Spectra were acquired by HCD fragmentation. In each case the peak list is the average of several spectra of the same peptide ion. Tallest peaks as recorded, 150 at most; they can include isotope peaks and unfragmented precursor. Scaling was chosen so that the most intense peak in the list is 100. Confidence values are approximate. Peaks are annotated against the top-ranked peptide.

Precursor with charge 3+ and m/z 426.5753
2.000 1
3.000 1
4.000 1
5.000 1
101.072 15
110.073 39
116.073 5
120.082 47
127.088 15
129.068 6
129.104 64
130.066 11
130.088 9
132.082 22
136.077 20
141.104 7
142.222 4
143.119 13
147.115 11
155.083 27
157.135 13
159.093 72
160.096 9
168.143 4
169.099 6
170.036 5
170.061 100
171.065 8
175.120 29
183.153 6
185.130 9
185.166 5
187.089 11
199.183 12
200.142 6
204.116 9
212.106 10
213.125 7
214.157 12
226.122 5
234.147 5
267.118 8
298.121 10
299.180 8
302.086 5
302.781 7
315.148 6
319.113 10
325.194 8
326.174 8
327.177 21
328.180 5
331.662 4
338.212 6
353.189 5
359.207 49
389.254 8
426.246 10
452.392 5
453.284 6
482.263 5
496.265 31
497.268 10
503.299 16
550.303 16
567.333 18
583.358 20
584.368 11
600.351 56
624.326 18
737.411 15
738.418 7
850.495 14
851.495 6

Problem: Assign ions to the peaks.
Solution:
immonium Q 101.072
immonium H 110.073
immonium W 159.093
immonium W isotope 160.096
y_1 175.120
b_2-NH3 298.121
b_2 315.148
y_3 359.207
y_4 496.265
y_4 isotope 497.268
y_5 624.326
y_6 737.411
y_6 isotope 738.418
y_7 850.495
y_7 isotope 851.495

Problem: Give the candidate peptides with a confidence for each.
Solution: WQILLQHPSR, 0.99